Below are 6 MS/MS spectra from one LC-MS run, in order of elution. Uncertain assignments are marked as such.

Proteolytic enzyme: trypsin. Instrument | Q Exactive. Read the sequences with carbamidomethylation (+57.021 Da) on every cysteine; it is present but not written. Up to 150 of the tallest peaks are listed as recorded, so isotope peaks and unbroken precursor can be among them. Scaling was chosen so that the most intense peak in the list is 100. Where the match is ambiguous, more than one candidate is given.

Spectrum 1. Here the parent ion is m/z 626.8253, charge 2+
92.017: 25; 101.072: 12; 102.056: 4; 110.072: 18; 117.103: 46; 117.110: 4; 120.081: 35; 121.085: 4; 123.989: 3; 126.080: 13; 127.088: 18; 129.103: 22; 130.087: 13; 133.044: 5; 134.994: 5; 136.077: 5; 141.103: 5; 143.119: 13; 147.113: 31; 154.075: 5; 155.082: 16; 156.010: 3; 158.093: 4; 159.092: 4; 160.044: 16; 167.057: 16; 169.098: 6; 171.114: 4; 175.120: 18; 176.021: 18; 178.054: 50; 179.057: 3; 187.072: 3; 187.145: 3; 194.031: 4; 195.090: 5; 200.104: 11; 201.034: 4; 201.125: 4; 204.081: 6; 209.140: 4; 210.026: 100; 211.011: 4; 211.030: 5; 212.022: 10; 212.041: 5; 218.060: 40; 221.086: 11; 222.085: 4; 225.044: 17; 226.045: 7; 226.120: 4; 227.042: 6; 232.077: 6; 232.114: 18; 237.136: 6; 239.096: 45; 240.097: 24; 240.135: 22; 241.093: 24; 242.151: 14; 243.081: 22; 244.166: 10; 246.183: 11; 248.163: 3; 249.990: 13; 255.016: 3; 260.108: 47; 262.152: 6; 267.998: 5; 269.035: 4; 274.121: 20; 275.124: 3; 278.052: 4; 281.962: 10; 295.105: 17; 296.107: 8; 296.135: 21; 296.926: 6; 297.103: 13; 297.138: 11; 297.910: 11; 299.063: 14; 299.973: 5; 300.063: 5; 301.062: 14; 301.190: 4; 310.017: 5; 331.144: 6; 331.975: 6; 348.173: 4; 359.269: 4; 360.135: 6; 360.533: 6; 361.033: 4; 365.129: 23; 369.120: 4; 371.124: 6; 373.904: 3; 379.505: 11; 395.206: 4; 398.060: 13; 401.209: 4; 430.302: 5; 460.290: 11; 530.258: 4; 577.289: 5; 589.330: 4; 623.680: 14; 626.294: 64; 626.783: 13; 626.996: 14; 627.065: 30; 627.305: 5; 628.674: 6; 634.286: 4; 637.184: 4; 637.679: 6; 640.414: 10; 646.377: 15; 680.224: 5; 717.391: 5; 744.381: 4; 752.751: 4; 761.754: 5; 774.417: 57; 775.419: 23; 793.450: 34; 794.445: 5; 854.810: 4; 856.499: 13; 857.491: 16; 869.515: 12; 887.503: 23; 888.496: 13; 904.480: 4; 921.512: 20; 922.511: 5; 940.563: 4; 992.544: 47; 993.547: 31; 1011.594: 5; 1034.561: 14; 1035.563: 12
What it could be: {"VCAQFSEALVK picked at isotope +1": "near certain"}
Explained peaks: y1 (147.113), y2 (246.183), y3 (359.269), y4 (430.302), y6 (646.377), y7 (793.450), y8 (921.512), y9 (992.544), b2 (260.108), b3 (331.144), y1-H2O (129.103), y1-NH3 (130.087), y8-NH3 (904.480), a2 (232.114), Imm-Q (101.072), Imm-E (102.056), Imm-F (120.081), Imm-C(cam) (133.044), Imm-F+i (121.085), y8+i (922.511), y9+i (993.547)

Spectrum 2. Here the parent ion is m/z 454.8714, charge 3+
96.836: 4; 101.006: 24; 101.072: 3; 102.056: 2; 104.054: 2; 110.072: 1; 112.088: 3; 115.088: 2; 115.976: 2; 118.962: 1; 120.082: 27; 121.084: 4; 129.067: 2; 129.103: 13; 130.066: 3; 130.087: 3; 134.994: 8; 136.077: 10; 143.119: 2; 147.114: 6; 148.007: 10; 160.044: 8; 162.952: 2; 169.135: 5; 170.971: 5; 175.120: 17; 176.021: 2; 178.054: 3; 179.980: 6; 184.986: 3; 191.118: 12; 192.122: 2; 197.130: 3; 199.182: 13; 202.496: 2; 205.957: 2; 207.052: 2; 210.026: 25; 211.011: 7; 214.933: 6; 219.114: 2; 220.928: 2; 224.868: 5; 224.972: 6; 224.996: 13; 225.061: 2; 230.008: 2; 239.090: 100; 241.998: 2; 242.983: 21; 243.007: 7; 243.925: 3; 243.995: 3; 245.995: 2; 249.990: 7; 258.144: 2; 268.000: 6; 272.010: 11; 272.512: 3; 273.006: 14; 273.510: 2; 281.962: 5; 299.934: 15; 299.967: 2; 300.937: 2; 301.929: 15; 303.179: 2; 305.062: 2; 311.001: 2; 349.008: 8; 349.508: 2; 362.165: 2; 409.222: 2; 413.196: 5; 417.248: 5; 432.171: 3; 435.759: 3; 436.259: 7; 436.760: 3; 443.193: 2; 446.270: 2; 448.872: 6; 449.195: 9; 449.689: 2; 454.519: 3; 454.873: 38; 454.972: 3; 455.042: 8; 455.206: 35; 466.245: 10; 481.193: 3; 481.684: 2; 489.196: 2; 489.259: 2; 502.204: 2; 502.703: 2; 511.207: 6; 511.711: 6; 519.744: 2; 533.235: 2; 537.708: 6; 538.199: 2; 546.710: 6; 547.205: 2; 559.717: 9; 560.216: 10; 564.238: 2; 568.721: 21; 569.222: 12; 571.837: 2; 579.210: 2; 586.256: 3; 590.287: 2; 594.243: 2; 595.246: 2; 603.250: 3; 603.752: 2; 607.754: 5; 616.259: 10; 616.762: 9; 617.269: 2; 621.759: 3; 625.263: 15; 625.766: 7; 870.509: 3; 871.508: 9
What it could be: {"LIDGTFPDYQR with a calcium ion in place of two protons (+37.947 Da) (unlocalised)": "very likely"}
Explained peaks: y1 (175.120), y2 (303.179), y3 (466.245), y6²⁺ (432.171), y8²⁺ (511.207), y9²⁺ (568.721), y10²⁺ (625.263), y8-H2O²⁺ (502.204), y8-NH3²⁺ (502.703), y9-H2O²⁺ (559.717), y9-NH3²⁺ (560.216), y10-H2O²⁺ (616.259), a2 (199.182), prec-H2O³⁺ (448.872), prec-NH3³⁺ (449.195), prec³⁺ (454.873), Imm-Q (101.072), Imm-R-NH3 (112.088), Imm-F (120.082), Imm-Y (136.077), Imm-F+i (121.084), prec³⁺+i (455.206), y8²⁺+i (511.711), y9²⁺+i (569.222), y10-H2O²⁺+i (616.762), y10-H2O²⁺+2i (617.269), y10²⁺+i (625.766)

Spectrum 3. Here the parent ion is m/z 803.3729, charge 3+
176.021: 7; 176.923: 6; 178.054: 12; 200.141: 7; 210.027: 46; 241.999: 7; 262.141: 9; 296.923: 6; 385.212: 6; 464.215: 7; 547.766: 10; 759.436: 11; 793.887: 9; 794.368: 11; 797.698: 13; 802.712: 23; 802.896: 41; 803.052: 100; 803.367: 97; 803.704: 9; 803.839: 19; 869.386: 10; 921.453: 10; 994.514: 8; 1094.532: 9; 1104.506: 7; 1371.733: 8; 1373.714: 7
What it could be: {"KASGNNYSVYNNPKFEEAMDK picked at isotope +2": "likely", "KASGNNYSVYNN[Deamidated]PKFEEAMDK picked at isotope +1": "long shot"}
Either deamidation, or the instrument picked a heavier isotope.
Explained peaks, assuming the first: y2 (262.141), y4 (464.215), y7 (869.386), y9 (1094.532), y9²⁺ (547.766), b2 (200.141), b9 (921.453), prec³⁺ (802.712), prec³⁺+i (803.052)

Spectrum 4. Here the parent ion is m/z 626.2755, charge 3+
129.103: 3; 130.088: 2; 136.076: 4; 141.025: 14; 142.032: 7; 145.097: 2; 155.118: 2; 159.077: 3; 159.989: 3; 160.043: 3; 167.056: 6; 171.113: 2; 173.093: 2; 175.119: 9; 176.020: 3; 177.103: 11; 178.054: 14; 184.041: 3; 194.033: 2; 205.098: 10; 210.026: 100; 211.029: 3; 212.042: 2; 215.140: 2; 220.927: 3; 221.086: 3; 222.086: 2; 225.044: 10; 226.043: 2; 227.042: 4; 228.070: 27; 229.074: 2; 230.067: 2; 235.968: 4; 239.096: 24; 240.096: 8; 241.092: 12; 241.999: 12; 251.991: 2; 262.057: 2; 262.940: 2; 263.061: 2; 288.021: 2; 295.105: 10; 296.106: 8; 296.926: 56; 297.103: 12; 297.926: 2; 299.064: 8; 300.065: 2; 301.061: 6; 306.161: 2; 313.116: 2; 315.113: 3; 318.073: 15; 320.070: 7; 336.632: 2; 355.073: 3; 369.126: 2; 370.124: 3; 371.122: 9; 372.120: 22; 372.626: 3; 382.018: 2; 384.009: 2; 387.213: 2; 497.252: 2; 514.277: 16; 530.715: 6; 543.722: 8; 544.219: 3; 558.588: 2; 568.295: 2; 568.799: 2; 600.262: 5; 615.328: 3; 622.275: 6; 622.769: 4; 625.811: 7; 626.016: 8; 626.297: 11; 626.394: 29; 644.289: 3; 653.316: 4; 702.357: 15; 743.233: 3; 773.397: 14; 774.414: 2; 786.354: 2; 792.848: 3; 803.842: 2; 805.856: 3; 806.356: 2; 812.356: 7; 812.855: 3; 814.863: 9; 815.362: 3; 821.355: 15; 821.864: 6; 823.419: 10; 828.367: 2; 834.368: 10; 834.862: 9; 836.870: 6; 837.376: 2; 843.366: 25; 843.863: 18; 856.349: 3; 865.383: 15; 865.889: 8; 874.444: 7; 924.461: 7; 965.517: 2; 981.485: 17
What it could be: {"FGGGGVDDIFTASTPNQR with a calcium ion in place of two protons (+37.947 Da) (unlocalised)": "very likely"}
Explained peaks: y1 (175.119), y4 (514.277), y5 (615.328), y6 (702.357), y7 (773.397), y8 (874.444), y11²⁺ (644.289), y16²⁺ (836.870), y17²⁺ (865.383), b2 (205.098), b8 (743.233), y4-NH3 (497.252), a2 (177.103), y16²⁺+i (837.376), y17²⁺+i (865.889)

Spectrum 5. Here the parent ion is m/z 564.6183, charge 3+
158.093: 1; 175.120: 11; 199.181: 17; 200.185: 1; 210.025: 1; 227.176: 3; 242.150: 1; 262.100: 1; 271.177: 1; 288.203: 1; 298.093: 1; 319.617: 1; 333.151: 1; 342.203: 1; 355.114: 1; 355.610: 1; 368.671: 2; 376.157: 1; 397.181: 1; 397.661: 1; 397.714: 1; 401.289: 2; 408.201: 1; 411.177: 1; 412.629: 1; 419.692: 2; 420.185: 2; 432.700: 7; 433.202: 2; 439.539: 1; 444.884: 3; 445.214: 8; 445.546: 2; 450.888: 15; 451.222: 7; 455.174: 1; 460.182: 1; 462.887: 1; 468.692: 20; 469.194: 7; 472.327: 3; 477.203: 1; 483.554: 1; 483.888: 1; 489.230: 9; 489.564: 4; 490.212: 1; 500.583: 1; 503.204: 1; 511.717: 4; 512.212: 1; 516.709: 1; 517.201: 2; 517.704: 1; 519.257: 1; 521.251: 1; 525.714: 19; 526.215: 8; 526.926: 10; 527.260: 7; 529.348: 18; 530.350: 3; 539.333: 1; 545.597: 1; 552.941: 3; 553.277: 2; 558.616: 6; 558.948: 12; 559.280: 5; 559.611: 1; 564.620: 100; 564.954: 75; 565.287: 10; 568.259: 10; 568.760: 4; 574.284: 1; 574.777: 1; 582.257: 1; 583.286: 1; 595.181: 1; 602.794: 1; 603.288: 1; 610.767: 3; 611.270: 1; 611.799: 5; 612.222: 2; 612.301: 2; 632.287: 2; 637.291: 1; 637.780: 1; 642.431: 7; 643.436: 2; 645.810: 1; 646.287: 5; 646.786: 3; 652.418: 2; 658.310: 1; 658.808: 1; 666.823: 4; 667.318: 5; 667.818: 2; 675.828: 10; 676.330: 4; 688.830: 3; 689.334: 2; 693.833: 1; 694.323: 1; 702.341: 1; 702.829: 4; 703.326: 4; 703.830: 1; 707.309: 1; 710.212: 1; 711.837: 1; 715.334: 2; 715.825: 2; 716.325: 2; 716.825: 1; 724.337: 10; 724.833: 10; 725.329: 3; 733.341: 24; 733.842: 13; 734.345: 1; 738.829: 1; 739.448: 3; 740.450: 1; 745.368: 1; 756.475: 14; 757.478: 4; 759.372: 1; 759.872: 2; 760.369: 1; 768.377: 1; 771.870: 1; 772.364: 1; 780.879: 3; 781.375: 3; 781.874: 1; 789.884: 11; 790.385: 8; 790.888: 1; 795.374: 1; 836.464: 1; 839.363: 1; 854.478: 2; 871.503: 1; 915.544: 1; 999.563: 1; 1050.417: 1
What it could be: {"LLDQGQAGDNIGALIR + a calcium ion in place of two protons (+37.947 Da) (site open)": "likely", "LLDQGQAGDNIGALLR, carrying a calcium ion in place of two protons (+37.947 Da) at an undetermined site": "long shot"}
Mass alone cannot separate the I and L versions.
Explained peaks, assuming the first: y1 (175.120), y2 (288.203), y3 (401.289), y4 (472.327), y5 (529.348), y6 (642.431), y7 (756.475), y10²⁺ (519.257), y11²⁺ (583.286), y12²⁺ (611.799), y13²⁺ (675.828), y13³⁺ (450.888), y14²⁺ (733.341), y14³⁺ (489.230), y15²⁺ (789.884), y15³⁺ (526.926), b2 (227.176), b3 (342.203), b10 (1050.417), y1-NH3 (158.093), y2-NH3 (271.177), y7-NH3 (739.448), y11-H2O²⁺ (574.284), y11-NH3²⁺ (574.777), y12-H2O²⁺ (602.794), y12-NH3²⁺ (603.288), y13-H2O²⁺ (666.823), y13-NH3²⁺ (667.318), y14-H2O²⁺ (724.337), y14-NH3²⁺ (724.833), y15-H2O²⁺ (780.879), y15-NH3²⁺ (781.375), a2 (199.181), prec-H2O³⁺ (558.616), prec-NH3³⁺ (558.948), prec³⁺ (564.620), int(IGA) (242.150), a2+i (200.185), y13³⁺+i (451.222), y14³⁺+i (489.564), y15³⁺+i (527.260), y5+i (530.350), prec-NH3³⁺+i (559.280), prec-NH3³⁺+2i (559.611), prec³⁺+i (564.954), prec³⁺+2i (565.287), y12²⁺+i (612.301), y6+i (643.436), y13-NH3²⁺+i (667.818), y13²⁺+i (676.330), y14-NH3²⁺+i (725.329), y14²⁺+i (733.842), y14²⁺+2i (734.345), y7-NH3+i (740.450), y7+i (757.478), y15-NH3²⁺+i (781.874), y15²⁺+i (790.385), y15²⁺+2i (790.888)

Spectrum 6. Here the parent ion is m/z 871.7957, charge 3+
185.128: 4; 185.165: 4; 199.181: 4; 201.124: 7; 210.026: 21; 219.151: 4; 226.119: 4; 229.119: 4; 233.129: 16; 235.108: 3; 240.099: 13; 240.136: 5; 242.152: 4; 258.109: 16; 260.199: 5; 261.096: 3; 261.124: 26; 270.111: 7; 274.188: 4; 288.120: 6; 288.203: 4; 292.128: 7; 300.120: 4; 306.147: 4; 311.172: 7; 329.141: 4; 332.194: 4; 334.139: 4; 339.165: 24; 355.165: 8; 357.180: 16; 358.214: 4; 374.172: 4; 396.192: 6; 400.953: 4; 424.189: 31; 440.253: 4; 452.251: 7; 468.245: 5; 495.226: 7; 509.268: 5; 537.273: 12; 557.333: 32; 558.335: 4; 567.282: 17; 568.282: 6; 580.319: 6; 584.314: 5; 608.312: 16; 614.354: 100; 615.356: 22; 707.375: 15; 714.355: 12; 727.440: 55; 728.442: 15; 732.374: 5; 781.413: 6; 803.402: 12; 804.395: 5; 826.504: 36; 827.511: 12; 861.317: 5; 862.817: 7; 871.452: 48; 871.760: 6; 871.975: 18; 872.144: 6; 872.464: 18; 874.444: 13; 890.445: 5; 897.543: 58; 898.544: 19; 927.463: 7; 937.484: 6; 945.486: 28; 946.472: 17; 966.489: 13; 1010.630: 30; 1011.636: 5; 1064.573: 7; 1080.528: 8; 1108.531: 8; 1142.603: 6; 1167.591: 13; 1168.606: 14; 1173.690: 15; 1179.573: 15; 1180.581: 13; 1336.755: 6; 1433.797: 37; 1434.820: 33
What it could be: {"EQVIDFAAAYAPYYIAVIGPAELK picked at isotope +1": "near certain"}
Explained peaks: y2 (260.199), y5 (557.333), y6 (614.354), y7 (727.440), y8 (826.504), y9 (897.543), y10 (1010.630), y11 (1173.690), y12 (1336.755), y13 (1433.797), b2 (258.109), b3 (357.180), b7 (803.402), b8 (874.444), b9 (945.486), b10 (1108.531), b11 (1179.573), b2-H2O (240.099), b3-H2O (339.165), b4-H2O (452.251), b5-H2O (567.282), b6-H2O (714.355), b9-H2O (927.463), int(IA) (185.128), int(ID-CO) (201.124), int(GPA) (226.119), int(ID) (229.119), int(PY-CO) (233.129), int(AY) (235.108), int(PY) (261.124), int(AAY) (306.147), int(DFA) (334.139), int(GPAE) (355.165), int(PYY) (424.189), int(YAPY) (495.226), int(PYYI) (537.273), int(PYYIA) (608.312), int(PYYIAV) (707.375), y5+i (558.335), b5-H2O+i (568.282), y6+i (615.356), y7+i (728.442), y8+i (827.511), y9+i (898.544), y10+i (1011.636), b11+i (1180.581)